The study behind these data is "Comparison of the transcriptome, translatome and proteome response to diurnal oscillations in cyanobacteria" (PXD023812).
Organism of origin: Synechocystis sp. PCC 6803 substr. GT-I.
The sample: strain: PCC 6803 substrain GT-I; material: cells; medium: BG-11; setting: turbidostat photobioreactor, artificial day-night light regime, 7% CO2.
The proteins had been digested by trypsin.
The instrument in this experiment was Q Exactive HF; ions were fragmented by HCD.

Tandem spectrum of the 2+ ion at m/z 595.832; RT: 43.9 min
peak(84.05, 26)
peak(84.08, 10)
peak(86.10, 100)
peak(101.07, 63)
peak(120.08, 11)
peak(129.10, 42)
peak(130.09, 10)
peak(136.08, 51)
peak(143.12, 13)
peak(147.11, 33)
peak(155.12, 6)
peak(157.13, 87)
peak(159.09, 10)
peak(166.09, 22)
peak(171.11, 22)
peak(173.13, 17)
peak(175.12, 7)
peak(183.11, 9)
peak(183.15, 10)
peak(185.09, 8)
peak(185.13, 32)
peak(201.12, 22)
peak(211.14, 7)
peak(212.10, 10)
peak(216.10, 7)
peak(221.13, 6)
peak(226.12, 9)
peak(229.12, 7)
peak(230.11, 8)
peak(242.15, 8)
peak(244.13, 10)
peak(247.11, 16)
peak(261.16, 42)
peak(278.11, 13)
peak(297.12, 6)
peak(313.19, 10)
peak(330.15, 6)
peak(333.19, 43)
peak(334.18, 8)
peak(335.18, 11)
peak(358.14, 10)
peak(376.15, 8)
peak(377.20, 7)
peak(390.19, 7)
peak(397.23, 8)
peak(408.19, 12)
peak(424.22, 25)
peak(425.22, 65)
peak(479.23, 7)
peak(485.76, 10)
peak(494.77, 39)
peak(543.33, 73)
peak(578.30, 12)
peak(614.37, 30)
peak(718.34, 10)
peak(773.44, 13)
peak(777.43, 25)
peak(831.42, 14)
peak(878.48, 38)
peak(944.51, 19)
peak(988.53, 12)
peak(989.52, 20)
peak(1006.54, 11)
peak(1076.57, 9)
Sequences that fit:
1) ALQTYAPIWK (99%)
Modified residues: none | Formula: C58H87N13O14 | Calculated monoisotopic mass: 1189.6495 Da | Matched intensity: 60% | Bond coverage: 7 of 9 | Precursor neutral mass: 1189.649 Da | Order taken from the database: A1-L2, P7-I8
Peak assignments: imm(Q-NH3) 84.05 | imm(K-NH3) 84.08 | imm(L/I) 86.10 | imm(Q) 101.07 | y(1)-H2O 129.10 | y(1)-NH3 130.09 | imm(Y) 136.08 | y(1) 147.11 | a(2) 157.13 | imm(W) 159.09 | internal PI-CO 183.15 | b(2) 185.13 | internal PI 211.14 | internal QT-H2O 212.10 | internal QT 230.11 | internal LQ 242.15 | b(3) 313.19 | y(2) 333.19 | internal PIW 397.23 | y(8)-H2O++ 494.77 | y(4) 543.33 | y(5) 614.37 | y(6) 777.43 | y(7) 878.48 | y(8)-H2O 988.53 | y(8) 1006.54